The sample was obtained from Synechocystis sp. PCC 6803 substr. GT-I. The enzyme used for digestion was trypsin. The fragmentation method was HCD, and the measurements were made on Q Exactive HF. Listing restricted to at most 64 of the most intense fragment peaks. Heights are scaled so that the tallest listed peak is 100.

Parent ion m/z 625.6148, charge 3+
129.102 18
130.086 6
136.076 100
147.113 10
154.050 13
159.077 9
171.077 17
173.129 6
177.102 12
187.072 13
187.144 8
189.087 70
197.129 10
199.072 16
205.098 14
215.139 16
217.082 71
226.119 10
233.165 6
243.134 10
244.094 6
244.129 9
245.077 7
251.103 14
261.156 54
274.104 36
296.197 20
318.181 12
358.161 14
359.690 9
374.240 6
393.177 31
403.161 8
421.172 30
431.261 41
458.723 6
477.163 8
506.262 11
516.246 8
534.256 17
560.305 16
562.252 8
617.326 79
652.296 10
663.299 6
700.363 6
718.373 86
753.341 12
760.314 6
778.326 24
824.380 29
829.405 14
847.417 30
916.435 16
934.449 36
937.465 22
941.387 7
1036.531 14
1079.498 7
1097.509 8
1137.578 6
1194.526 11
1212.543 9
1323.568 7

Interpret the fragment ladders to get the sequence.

Neutral mass 1873.823 Da (precursor m/z 625.6148, 3+).

For the y series, read from the C-terminus and start from water plus a proton (19.018):
y1 147.113: +128.095 = K
y2 261.156: +114.043 = N
y3 374.240: +113.084 = L/I
y4 431.261: +57.021 = G
y5 560.305: +129.044 = E
y6 617.326: +57.021 = G
y7 718.373: +101.047 = T
y8 847.417: +129.044 = E
y9 934.449: +87.032 = S
y10 1097.509: +163.060 = Y
y11 1212.543: +115.034 = D
From: last y ion; to: whole peptide (MH+); difference: 662.29 = a gap, left open

From a start of one proton (1.007), the b ions read from the N-terminal end:
b2 217.082: +216.075 = maybe D + T, or E + S; order not shown
b3 274.104: +57.022 = G
b4 421.172: +147.068 = F
b5 534.256: +113.084 = L/I
b6 663.299: +129.043 = E
b7 778.326: +115.027 = D
b8 941.387: +163.061 = Y

Reading, N- to C-terminus: {216.075}GFLEDYSETGEGLNK (unresolved stretches are given as masses). I and L are not distinguished.

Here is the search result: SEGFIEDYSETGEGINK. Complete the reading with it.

- SE: calculated 216.075, observed 216.075
Its calculated mass is 1873.822 Da, and the precursor gives 1873.823.

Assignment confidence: confident, 99%
Matched peaks: 129.102 = y(1)-H2O+ | 130.086 = y(1)-NH3+ | 136.076 = immonium Y | 147.113 = y(1)+ | 159.077 = int. TG | 177.102 = int. GF-CO | 187.072 = int. EG | 189.087 = a(2)+ | 199.072 = b(2)-H2O+ | 205.098 = int. GF | 215.139 = int. IE-CO | 217.082 = b(2)+ | 243.134 = int. IE | 244.094 = int. GEG | 244.129 = y(2)-NH3+ | 245.077 = int. ED | 251.103 = int. YS | 261.156 = y(2)+ | 274.104 = b(3)+ | 318.181 = int. GFI | 358.161 = int. IED | 359.690 = y(7)++ | 374.240 = y(3)+ | 393.177 = a(4)+ | 403.161 = b(4)-H2O+ | 421.172 = b(4)+ | 431.261 = y(4)+ | 458.723 = y(9)-H2O++ | 506.262 = a(5)+ | 516.246 = b(5)-H2O+ | 534.256 = b(5)+ | 560.305 = y(5)+ | 617.326 = y(6)+ | 663.299 = b(6)+ | 700.363 = y(7)-H2O+ | 718.373 = y(7)+ | 760.314 = b(7)-H2O+ | 778.326 = b(7)+ | 829.405 = y(8)-H2O+ | 847.417 = y(8)+ | 916.435 = y(9)-H2O+ | 934.449 = y(9)+ | 941.387 = b(8)+ | 1079.498 = y(10)-H2O+ | 1097.509 = y(10)+ | 1194.526 = y(11)-H2O+ | 1212.543 = y(11)+ | 1323.568 = y(12)-H2O+